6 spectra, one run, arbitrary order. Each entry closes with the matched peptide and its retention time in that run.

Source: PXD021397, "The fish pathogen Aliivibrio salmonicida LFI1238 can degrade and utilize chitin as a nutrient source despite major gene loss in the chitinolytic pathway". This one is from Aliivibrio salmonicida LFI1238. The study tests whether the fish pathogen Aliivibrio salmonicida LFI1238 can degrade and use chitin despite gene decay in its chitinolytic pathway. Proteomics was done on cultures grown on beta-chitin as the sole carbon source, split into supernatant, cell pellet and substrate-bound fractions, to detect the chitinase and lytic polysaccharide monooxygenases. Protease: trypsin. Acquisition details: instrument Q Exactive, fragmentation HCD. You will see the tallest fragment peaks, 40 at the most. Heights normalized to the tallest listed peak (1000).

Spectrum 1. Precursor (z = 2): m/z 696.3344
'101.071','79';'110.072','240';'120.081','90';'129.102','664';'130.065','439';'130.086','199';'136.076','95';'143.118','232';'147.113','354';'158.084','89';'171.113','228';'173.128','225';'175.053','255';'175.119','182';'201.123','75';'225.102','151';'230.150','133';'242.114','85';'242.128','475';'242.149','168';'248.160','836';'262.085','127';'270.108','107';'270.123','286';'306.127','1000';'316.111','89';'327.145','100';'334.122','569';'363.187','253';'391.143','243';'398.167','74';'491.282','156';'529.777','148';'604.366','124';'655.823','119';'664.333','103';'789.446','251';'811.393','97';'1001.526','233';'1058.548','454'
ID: M[Oxidation]WGPDGQLKDTK
Probability correct: 0.99
Fragment ions: 101.071 = Imm-Q, 129.102 = y1-H2O, 130.086 = y1-NH3, 147.113 = y1, 230.150 = y2-H2O, 242.149 = internal QL, 248.160 = y2, 270.108 = internal GPD, 270.123 = b2-CH4SO, 306.127 = a2, 316.111 = b2-H2O, 327.145 = b3-CH4SO, 334.122 = b2, 363.187 = y3, 391.143 = b3, 398.167 = internal PDGQ, 491.282 = y4, 529.777 = y10^2, 604.366 = y5, 664.333 = parent-CH4SO^2, 789.446 = y7, 1001.526 = y9, 1058.548 = y10
RT: 17.1 min

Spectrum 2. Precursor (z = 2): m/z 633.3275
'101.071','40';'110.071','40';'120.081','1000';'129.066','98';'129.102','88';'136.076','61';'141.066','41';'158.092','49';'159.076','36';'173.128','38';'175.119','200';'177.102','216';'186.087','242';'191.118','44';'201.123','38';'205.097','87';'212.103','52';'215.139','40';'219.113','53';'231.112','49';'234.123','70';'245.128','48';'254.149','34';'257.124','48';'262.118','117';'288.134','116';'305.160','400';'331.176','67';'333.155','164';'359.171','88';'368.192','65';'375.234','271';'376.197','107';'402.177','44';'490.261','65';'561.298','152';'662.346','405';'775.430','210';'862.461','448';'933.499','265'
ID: AGGFASLTADSLR
Probability correct: 0.99
Fragment ions: 101.071 = a2, 120.081 = Imm-F, 129.066 = b2, 141.066 = internal AS-H2O, 158.092 = a3, 159.076 = internal AS, 173.128 = internal SL-CO, 175.119 = y1, 177.102 = internal GF-CO, 186.087 = b3, 191.118 = internal FA-CO, 201.123 = internal SL, 205.097 = internal GF, 215.139 = internal LT, 219.113 = internal FA, 262.118 = internal GGF, 305.160 = a4, 333.155 = b4, 375.234 = y3, 490.261 = y4, 561.298 = y5, 662.346 = y6, 775.430 = y7, 862.461 = y8, 933.499 = y9
RT: 32.6 min

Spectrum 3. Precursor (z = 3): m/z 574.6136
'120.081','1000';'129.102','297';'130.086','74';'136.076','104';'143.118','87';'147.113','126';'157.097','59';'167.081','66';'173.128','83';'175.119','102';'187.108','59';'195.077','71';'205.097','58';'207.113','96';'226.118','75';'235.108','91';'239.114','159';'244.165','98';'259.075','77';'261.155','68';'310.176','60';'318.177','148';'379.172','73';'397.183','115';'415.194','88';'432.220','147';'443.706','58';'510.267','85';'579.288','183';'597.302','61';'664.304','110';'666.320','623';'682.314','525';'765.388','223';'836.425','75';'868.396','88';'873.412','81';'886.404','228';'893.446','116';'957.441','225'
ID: HTGTLGDFGAVSFNGNK
Probability correct: 0.99
Fragment ions: 120.081 = Imm-F, 129.102 = y1-H2O, 130.086 = y1-NH3, 147.113 = y1, 187.108 = internal VS, 205.097 = internal FG, 207.113 = internal SF-CO, 235.108 = internal SF, 239.114 = b2, 261.155 = y2, 318.177 = y3, 379.172 = b4-H2O, 397.183 = b4, 415.194 = b8^2, 432.220 = y4, 443.706 = b9^2, 510.267 = b5, 579.288 = y5, 664.304 = b7-H2O, 666.320 = y6, 682.314 = b7, 765.388 = y7, 836.425 = y8, 868.396 = b9-H2O, 886.404 = b9, 893.446 = y9, 957.441 = b10
RT: 28.9 min

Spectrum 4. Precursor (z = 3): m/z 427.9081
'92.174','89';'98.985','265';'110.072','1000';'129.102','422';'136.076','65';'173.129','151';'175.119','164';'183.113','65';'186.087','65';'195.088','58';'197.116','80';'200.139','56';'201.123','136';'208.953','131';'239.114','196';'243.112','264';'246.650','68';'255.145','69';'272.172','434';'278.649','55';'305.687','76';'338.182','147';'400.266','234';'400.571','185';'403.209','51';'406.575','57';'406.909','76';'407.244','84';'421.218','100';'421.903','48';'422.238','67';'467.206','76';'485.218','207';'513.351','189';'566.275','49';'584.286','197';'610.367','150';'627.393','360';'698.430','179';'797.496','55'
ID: HTVM[Oxidation]VANLKPR
Probability correct: 0.99
Fragment ions: 110.072 = Imm-H, 173.129 = internal TV-CO, 175.119 = y1, 183.113 = internal TV-H2O, 186.087 = internal AN, 201.123 = internal TV, 239.114 = b2, 243.112 = b4^2, 255.145 = y2-NH3, 272.172 = y2, 305.687 = y5-NH3^2, 338.182 = b3, 400.266 = y3, 406.575 = parent-CH4SO^3, 406.909 = parent-CH4SO^3 iso1, 407.244 = parent-CH4SO^3 iso2, 421.218 = b4-CH4SO, 421.903 = parent-H2O^3, 422.238 = parent-H2O^3 iso1, 467.206 = b4-H2O, 485.218 = b4, 513.351 = y4, 566.275 = b5-H2O, 584.286 = b5, 610.367 = y5-NH3, 627.393 = y5, 698.430 = y6, 797.496 = y7
RT: 13.8 min

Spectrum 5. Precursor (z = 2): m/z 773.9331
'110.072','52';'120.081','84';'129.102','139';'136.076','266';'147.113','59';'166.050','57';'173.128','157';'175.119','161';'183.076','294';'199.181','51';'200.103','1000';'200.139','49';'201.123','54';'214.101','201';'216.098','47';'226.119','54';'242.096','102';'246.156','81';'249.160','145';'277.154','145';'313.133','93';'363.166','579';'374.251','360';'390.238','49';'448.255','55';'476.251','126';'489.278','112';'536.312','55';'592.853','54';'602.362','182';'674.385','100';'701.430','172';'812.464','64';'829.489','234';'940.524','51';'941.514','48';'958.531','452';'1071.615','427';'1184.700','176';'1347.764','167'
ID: AQYLLEQVLDKAR
Probability correct: 0.99
Fragment ions: 136.076 = Imm-Y, 175.119 = y1, 183.076 = b2-NH3, 200.103 = b2, 200.139 = internal KA, 246.156 = y2, 249.160 = internal YL-CO, 277.154 = internal YL, 363.166 = b3, 374.251 = y3, 390.238 = internal YLL, 448.255 = a4, 476.251 = b4, 489.278 = y4, 536.312 = y9^2, 592.853 = y10^2, 602.362 = y5, 674.385 = y11^2, 701.430 = y6, 812.464 = y7-NH3, 829.489 = y7, 940.524 = y8-H2O, 958.531 = y8, 1071.615 = y9, 1184.700 = y10, 1347.764 = y11
RT: 38.2 min

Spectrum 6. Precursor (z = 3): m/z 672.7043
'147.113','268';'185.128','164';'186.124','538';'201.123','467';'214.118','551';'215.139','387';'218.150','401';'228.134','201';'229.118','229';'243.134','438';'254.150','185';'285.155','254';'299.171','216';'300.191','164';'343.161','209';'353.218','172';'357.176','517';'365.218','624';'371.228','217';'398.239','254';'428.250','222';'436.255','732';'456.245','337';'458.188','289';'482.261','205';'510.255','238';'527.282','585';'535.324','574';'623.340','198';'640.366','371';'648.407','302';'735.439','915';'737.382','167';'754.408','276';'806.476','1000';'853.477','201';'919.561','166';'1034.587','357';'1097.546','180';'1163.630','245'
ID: LENVAINVEDIASLVAFAK
Probability correct: 0.99
Fragment ions: 147.113 = y1, 185.128 = internal AI, 186.124 = internal NV-CO, 201.123 = y2-NH3, 214.118 = internal NV, 215.139 = a2, 218.150 = y2, 228.134 = internal IN, 229.118 = internal VE, 243.134 = b2, 285.155 = internal NVA, 299.171 = internal AIN, 300.191 = internal SLV, 343.161 = internal ENV, 357.176 = b3, 365.218 = y3, 371.228 = internal ASLV, 398.239 = internal NVAI, 428.250 = a4, 436.255 = y4, 456.245 = b4, 458.188 = internal NVED, 510.255 = b5-NH3, 527.282 = b5, 535.324 = y5, 623.340 = b6-NH3, 640.366 = b6, 648.407 = y6, 735.439 = y7, 737.382 = b7-NH3, 754.408 = b7, 806.476 = y8, 853.477 = b8, 919.561 = y9, 1034.587 = y10, 1097.546 = b10, 1163.630 = y11
RT: 68.2 min